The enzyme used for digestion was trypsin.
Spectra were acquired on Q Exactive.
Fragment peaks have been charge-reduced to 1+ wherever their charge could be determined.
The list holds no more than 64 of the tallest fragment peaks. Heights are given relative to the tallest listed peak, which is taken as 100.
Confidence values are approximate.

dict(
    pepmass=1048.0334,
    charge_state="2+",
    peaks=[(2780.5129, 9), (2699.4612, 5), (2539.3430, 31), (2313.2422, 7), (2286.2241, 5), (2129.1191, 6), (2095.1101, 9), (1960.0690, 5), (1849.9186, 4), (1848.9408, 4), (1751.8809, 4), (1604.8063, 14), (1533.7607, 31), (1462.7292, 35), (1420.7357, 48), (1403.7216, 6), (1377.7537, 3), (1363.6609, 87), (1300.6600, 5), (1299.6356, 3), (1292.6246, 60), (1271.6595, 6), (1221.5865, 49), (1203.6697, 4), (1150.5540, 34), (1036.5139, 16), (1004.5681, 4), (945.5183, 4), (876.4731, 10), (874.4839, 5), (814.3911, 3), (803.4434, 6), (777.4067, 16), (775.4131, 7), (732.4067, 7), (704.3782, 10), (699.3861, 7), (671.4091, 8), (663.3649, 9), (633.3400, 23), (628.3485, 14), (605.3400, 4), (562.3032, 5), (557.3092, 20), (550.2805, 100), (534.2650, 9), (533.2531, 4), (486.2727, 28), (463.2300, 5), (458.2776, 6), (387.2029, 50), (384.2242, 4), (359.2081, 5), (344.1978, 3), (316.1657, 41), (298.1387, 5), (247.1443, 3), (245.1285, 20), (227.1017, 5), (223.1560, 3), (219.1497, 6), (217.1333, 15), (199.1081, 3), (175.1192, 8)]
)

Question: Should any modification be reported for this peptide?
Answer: Yes, the peptide carries carbamidomethylation on C12.

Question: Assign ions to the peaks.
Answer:
ion	m/z
y1 +R	175.1192
y4 +PFM	550.2805
y5 +I	663.3649
y6 +N	777.4067
y7 +V	876.4731
y8 +C[+57.0215]	1036.5139
y9 +N	1150.5540
y10 +A	1221.5865
y11 +A	1292.6246
y12 +A	1363.6609
y13 +V	1462.7292
y14 +A	1533.7607
y15 +A	1604.8063
y16 +F	1751.8809
y17 +P	1848.9408
b2 +FV	247.1443
b3 +P	344.1978
b5 +FA	562.3032
b6 +A	633.3400
b7 +V	732.4067
b8 +A	803.4434
b9 +A	874.4839
b10 +A	945.5183
y4-17	533.2531
b13-18	1300.6600
a2	219.1497
int. PF-28	217.1333
int. PF	245.1285
int. PFA	316.1657
int. PFAA	387.2029
int. PFAAV	486.2727
int. PFAAVA	557.3092

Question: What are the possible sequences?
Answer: FVPFAAVAAANC[+57.0215]VNIPFMR
Assignment confidence: 0.99

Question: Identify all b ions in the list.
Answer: b2, b3, b5, b6, b7, b8, b9 and b10.

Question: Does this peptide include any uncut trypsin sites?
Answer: None.

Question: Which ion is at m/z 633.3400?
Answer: You are looking at b6 at m/z 633.3400, which corresponds to the first 6 residues (FVPFAA), charge 1+.